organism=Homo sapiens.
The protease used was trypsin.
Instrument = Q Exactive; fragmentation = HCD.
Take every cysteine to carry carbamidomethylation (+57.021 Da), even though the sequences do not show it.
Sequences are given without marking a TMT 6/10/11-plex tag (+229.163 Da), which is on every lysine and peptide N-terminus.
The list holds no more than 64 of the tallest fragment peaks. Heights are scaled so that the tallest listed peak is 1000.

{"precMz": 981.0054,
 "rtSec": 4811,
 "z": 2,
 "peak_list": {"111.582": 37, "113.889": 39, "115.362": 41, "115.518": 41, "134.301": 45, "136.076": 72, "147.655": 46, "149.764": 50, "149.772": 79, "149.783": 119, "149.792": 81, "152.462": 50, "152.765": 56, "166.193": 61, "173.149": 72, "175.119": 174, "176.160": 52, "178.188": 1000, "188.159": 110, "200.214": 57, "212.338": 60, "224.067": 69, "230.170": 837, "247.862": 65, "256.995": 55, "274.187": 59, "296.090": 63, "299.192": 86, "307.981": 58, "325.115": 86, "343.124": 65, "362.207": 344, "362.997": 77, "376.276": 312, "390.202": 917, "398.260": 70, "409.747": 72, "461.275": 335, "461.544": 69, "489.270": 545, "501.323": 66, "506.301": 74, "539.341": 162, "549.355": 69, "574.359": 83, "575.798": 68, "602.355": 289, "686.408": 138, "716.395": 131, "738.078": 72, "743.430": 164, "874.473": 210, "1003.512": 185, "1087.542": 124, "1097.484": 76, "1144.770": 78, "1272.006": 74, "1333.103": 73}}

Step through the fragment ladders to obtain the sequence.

Precursor neutral mass is 1959.996 Da (m/z 981.0054, charge state 2+).

From a start of water plus a proton (19.018), the y ions read from the C-terminal end:
y1 376.276: +357.258 = K(+229.16)
y2 539.341: +163.065 = Y
y3 686.408: +147.067 = F
y4 743.430: +57.022 = G
y5 874.473: +131.043 = M
y6 1003.512: +129.039 = E
What remains between the final y ion and the whole peptide (MH+)? 957.49 = a gap, left open

b series (read from the N-terminus; start 1.007, a proton):
b1 390.202: +389.195 = C(+57.02) with the terminal +229.16
b2 489.270: +99.068 = V
b3 602.355: +113.085 = L/I
b4 716.395: +114.040 = N
b(n) 1087.542: +371.147 = a gap, left open

The complement of y 1003.512 lies 242.10 from b 716.395: a gap, perhaps N + Q

Putting the steps together: CVLN{242.10}EMGFYK. This is not a full sequence. L = Leu or Ile.

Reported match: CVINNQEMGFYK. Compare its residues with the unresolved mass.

NQ accounts for the 242.10 gap (calc. 242.102).
Whole peptide: calculated 1959.995 Da, measured 1959.996.

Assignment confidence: 99%
Identified fragments:
* 136.076 = imm. Y
* 230.170 = intact tag
* 362.207 = a(1)
* 376.276 = y(1)
* 390.202 = b(1)
* 461.275 = a(2)
* 489.270 = b(2)
* 539.341 = y(2)
* 574.359 = a(3)
* 602.355 = b(3)
* 686.408 = y(3)
* 716.395 = b(4)
* 743.430 = y(4)
* 874.473 = y(5)
* 1003.512 = y(6)
* 1087.542 = b(7)